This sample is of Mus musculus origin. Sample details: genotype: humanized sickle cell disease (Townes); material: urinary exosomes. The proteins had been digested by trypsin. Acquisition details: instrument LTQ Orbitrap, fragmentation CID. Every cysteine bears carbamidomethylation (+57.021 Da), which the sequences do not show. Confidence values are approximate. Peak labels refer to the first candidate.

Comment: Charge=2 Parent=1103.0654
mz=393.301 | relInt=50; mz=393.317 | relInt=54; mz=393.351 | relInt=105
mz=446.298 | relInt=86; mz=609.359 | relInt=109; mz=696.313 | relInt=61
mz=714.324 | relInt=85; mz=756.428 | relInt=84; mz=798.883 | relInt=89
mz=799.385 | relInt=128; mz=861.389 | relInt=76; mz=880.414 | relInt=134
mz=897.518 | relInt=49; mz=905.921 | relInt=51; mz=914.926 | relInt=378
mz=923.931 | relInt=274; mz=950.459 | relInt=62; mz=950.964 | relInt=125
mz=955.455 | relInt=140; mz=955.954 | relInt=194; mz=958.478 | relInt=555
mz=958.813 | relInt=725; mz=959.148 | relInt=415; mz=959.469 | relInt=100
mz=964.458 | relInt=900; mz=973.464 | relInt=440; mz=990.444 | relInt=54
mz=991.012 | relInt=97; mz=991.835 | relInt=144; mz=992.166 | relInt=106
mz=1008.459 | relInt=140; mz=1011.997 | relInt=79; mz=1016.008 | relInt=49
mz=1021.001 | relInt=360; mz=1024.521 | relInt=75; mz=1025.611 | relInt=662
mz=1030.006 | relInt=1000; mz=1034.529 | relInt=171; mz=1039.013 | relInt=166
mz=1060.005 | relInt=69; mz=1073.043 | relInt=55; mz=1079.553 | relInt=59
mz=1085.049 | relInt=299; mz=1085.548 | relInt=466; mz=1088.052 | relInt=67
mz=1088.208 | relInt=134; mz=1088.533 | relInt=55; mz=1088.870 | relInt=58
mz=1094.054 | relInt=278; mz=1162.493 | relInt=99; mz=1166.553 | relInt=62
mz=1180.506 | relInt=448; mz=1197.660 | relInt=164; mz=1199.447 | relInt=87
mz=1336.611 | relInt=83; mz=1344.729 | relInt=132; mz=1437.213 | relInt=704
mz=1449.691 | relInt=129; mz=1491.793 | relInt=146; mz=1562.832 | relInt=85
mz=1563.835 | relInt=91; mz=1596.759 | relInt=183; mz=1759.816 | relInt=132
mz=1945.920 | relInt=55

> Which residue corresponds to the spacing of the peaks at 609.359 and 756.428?
They sit 147.069 apart, and that matches phenylalanine (F) (residue mass 147.068).

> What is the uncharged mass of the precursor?
2204.116 Da, the result of (m/z minus 1.00728) times 2.

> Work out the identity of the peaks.
y4 (446.298) | y5 +Y (609.359) | y6 +F (756.428) | y8 +RI (1025.611) | y10 +GD (1197.660) | y11 +F (1344.729) | y12 +F (1491.793) | y13 +A (1562.832) | y17^2 (991.012) | y18^2 +S (1034.529) | b7 (714.324) | b8 +F (861.389) | b9 +F (1008.459) | b11 +GD (1180.506) | b12 +R (1336.611) | b13 +I (1449.691) | b14 +F (1596.759) | b14^2 (798.883) | b15 +Y (1759.816) | b15^2 (880.414) | b16^2 +S (923.931) | b17 +V (1945.920) | b17^2 (973.464) | b18^2 +L (1030.006) | b7-H2O (696.313) | b9-H2O (990.444) | b11-H2O (1162.493) | b16-H2O^2 (914.926) | b17-H2O^2 (964.458) | b18-H2O^2 (1021.001) | p-H2O^2 (1094.054) | b14^2 isotope (799.385) | y13 isotope (1563.835)

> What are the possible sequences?
HSLSSMAFFGDRIFYSVLK (confidence 99%)